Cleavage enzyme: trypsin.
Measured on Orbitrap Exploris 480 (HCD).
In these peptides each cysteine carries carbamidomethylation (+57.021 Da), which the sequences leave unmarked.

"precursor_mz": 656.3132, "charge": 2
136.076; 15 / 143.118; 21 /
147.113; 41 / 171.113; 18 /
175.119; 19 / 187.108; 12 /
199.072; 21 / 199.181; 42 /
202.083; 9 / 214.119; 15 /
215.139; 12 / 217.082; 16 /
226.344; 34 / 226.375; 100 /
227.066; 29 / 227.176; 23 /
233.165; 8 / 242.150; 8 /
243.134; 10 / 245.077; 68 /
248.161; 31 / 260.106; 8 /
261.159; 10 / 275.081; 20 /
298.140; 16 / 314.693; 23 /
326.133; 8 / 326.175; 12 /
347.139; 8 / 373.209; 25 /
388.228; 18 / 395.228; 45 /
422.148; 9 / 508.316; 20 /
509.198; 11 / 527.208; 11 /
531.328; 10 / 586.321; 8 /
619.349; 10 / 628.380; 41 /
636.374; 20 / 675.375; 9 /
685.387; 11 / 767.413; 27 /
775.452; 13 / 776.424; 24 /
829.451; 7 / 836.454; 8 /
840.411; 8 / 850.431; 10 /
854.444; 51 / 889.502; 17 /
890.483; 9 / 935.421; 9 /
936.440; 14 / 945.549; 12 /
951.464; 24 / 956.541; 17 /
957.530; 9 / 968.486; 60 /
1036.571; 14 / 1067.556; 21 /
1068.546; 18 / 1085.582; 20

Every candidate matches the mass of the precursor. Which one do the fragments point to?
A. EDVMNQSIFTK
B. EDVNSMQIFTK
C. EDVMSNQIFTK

B, EDVNSMQIFTK.

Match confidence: probable, 90%
Explained peaks: b2 245.08; y8 968.49; y7 854.44; y3 395.23; y1 147.11; y2 248.16; b2-H2O 227.07; y6 767.41; y8-NH3 951.46; y9 1067.56; y5 636.37; y4 508.32; a2 217.08; b5-H2O 527.21; y5-NH3 619.35; internal SMQ 347.14; b3-H2O 326.13